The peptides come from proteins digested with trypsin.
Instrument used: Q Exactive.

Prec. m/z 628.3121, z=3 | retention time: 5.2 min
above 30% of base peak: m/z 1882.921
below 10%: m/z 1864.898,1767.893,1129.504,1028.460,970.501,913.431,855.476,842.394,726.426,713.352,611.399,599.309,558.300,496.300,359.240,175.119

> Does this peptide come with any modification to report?
No, none to report.

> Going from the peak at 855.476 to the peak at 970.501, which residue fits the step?
Observed 115.025, residue mass 115.027, matched to aspartate (D).

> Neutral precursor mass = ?
Mass (neutral) 1881.914 Da, computed as (m/z − 1.00728) × 3.

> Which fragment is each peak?
175.119 is y1 +R, 359.240 is y3 +LA, 496.300 is y4 +H, 599.309 is y5 +C, 713.352 is y6 +N, 842.394 is y7 +E, 913.431 is y8 +A, 1028.460 is y9 +D, 1129.504 is y10 +T, 1767.893 is y16, 558.300 is b5, 855.476 is b8 +PVT, 970.501 is b9 +D, 1882.921 is precursor

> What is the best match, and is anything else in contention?
1. DGTRKPVTDAENCHLAR, 0.99

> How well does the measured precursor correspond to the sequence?
The mass error is +1.6 ppm, as the calculated m/z is 628.3111.

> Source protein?
Serotransferrin (TF, Q29443, Bos taurus), residues 591 to 607.